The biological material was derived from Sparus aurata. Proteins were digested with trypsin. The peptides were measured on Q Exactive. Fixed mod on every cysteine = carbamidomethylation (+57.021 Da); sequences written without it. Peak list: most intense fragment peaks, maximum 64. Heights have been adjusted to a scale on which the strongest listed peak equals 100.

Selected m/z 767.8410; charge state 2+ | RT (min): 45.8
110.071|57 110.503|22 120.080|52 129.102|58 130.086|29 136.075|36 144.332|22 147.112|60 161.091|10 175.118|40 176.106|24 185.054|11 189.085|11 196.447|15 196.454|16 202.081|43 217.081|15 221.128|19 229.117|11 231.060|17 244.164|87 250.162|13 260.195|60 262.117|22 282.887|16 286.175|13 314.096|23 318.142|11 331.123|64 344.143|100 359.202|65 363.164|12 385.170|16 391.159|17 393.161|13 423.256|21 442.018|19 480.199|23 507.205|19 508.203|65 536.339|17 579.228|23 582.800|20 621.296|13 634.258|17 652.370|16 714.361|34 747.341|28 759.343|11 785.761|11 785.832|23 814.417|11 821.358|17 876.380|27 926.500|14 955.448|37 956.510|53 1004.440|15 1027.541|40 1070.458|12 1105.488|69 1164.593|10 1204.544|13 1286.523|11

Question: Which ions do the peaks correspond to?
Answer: 175.118: y1 | 185.054: b2-17 | 202.081: b2 | 314.096: b3-17 | 331.123: b3 | 359.202: y3 | 634.258: y5 | 747.341: y6 | 876.380: y7 | 1004.440: y8 | 1105.488: y9

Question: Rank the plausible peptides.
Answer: SNEVTQEICDPSR
Posterior probability: 99%

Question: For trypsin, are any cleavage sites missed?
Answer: No.

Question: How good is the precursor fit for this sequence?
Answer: Since the calculated m/z is 767.8437, the error works out to -3.6 ppm.

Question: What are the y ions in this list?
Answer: y1, y3, y5, y6, y7, y8 and y9.

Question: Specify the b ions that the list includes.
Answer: b2 and b3.